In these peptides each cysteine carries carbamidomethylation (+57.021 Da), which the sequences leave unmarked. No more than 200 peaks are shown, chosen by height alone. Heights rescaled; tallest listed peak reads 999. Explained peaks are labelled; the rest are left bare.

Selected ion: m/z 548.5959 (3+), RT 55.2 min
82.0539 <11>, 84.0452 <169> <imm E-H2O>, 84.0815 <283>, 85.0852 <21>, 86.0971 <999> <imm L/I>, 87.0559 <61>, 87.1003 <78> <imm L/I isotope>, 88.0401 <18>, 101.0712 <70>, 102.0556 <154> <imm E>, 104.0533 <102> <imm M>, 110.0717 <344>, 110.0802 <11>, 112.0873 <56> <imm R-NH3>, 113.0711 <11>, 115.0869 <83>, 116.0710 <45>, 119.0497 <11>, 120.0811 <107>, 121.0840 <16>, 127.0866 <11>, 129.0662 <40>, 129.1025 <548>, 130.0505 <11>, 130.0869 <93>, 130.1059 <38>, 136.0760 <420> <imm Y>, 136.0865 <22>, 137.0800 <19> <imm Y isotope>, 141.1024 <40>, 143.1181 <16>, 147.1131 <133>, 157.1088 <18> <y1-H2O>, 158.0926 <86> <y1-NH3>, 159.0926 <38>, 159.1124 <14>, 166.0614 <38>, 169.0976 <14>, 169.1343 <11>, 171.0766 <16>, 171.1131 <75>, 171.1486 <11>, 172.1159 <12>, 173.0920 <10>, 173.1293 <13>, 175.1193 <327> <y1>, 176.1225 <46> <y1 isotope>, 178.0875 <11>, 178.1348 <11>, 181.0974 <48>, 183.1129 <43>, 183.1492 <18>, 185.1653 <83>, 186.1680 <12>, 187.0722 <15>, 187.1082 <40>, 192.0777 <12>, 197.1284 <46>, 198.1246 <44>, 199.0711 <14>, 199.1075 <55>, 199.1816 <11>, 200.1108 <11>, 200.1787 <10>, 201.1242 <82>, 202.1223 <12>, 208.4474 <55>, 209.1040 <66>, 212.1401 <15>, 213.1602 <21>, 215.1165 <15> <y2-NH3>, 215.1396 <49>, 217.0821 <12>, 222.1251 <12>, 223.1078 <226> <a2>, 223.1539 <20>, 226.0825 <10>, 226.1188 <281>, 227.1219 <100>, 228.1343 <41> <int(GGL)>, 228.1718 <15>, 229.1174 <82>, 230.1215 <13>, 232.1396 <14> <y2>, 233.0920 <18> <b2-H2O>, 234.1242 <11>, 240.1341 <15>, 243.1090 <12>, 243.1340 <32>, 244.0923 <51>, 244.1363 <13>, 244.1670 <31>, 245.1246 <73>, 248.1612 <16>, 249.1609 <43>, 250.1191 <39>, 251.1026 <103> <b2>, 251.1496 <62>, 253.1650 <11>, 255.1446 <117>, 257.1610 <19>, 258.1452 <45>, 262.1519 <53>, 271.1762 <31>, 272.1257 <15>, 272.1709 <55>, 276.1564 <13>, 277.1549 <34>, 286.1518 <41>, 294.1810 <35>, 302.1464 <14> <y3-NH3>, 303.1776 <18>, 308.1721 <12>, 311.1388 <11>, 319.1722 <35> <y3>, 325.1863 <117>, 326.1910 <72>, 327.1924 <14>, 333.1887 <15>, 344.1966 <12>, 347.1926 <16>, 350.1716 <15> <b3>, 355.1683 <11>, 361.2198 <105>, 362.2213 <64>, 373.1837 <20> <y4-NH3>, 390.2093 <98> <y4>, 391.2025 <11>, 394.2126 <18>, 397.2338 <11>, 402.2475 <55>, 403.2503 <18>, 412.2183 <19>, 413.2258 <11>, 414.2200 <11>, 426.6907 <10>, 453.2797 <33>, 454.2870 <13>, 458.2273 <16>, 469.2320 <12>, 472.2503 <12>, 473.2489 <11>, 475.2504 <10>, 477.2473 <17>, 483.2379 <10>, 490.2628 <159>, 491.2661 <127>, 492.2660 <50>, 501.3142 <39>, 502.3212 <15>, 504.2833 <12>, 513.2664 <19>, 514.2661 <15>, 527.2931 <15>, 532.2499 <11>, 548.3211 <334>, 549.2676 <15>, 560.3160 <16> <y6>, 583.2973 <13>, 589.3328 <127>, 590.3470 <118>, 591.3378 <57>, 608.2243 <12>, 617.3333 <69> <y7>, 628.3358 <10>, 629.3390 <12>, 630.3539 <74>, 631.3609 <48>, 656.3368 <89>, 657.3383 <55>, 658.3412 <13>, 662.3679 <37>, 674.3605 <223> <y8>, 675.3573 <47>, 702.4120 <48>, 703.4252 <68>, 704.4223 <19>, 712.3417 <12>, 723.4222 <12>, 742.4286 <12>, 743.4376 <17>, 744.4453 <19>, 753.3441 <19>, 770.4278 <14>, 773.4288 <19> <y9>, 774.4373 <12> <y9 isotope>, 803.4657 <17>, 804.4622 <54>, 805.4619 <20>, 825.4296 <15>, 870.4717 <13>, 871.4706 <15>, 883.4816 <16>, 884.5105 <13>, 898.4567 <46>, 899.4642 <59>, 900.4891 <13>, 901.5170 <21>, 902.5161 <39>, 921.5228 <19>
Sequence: SYVSSSEMVGGGLASGR
Reliability: 98%
Elemental formula: C67H110N20O26S; Theoretical neutral mass: 1642.7621 Da; Precursor error: +2.3 ppm; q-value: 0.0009; Protein: Glial fibrillary acidic protein (GFAP, A0ABI7WV05); Stretches of unproven order: S1-Y2, S4-M8, G12-L13
Further peaks fit a co-eluting peptide: KVPQVSTPTLVEVSR [z=3] - b2 228.1718; y2 262.1519; y3 361.2198; b4 453.2797; y4 490.2628; y5 589.3328; y6 702.4120; y7 803.4657

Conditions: Sampled organism(s): Felis catus. Resource study building a PeptideAtlas of the domestic cat proteome from immortalized feline cell lines, several tissues and serum using DDA proteomics. Tissues come from a single healthy cat, acquired as technical replicate runs; the aim is identification coverage, not comparison between groups. The sample: material: brain tissue; health: healthy. The proteins had been digested by trypsin. The measurements used Q Exactive HF as the mass spectrometer and HCD for fragmentation.